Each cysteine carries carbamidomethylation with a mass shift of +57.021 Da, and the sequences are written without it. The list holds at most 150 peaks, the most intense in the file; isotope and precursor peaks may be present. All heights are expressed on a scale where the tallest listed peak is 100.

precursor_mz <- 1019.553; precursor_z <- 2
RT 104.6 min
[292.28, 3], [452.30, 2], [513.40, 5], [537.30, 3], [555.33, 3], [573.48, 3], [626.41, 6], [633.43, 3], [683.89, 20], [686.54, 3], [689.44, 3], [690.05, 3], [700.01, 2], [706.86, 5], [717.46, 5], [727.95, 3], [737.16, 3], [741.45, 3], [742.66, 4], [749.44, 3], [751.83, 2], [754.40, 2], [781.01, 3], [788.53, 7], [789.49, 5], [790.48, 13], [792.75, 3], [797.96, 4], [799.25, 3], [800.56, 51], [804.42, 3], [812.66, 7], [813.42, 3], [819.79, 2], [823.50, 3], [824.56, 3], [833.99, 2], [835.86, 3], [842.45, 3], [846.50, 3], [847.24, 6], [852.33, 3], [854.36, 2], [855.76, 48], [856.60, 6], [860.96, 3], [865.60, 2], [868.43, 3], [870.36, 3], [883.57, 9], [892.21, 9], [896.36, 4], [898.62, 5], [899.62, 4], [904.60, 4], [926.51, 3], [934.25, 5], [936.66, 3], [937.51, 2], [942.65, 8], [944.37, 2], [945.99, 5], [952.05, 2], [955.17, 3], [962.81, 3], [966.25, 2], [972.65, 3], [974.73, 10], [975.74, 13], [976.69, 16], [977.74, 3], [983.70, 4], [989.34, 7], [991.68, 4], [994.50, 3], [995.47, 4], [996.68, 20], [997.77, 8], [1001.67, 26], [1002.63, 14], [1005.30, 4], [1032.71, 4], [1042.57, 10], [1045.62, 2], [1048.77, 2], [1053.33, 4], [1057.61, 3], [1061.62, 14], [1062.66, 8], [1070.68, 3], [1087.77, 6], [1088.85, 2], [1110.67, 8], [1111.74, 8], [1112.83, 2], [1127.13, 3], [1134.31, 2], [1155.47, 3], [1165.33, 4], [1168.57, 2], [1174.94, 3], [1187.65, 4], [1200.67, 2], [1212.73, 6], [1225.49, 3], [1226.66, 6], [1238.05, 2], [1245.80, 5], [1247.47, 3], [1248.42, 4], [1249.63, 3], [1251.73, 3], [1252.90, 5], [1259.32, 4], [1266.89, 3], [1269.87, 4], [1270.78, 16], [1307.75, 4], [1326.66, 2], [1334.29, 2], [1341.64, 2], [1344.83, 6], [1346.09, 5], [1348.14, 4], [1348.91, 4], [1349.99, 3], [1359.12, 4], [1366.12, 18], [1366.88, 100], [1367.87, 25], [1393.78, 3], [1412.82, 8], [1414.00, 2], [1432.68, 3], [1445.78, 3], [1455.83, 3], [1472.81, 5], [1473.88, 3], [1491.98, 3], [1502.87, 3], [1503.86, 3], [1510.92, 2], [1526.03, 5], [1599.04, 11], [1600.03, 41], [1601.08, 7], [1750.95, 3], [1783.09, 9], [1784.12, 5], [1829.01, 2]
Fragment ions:
513.40 y5+
812.66 y7+
883.57 y8+
996.68 y9+
1212.73 y11+
1269.87 y12+
1366.88 y13+
683.89 y13++
1502.87 y14+
1600.03 y15+
800.56 y15++
1042.57 b9+
1226.66 b11+
1412.82 b12+
1783.09 b16+
892.21 b16++
942.65 b17++
865.60 y8-H2O+
1348.91 y13-H2O+
855.76 y16-H2O++
997.77 y9+ isotope
1349.99 y13-H2O+ isotope
1367.87 y13+ isotope
1414.00 b12+ isotope
1503.86 y14+ isotope
1601.08 y15+ isotope
1784.12 b16+ isotope
Candidate: FYQPK[Label:13C(6)15N(2)]PGTDLAWLSAVTK[Label:13C(6)15N(2)]
Confidence in the match: 99%
Other possibilities: none
Monoisotopic mass: 2037.0906 Da | Share of listed intensity explained: 44% | Bond coverage: 12 of 17 | From protein: Putative formate dehydrogenase SAV2309 (SAV2309, Q931G2) | Protein positions: 466-483 | Species: Staphylococcus aureus | Measured neutral mass: 2037.091 Da | Stretches of unproven order: F1-Q3, T8-D9, S14-V16

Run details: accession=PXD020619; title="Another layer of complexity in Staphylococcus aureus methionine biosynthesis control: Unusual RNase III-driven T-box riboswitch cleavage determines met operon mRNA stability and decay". The sample was prepared from Staphylococcus aureus subsp. aureus str. Newman. Protease used: trypsin. Fragmentation type: CID. The fragment scans are low resolution (about ±0.5 m/z).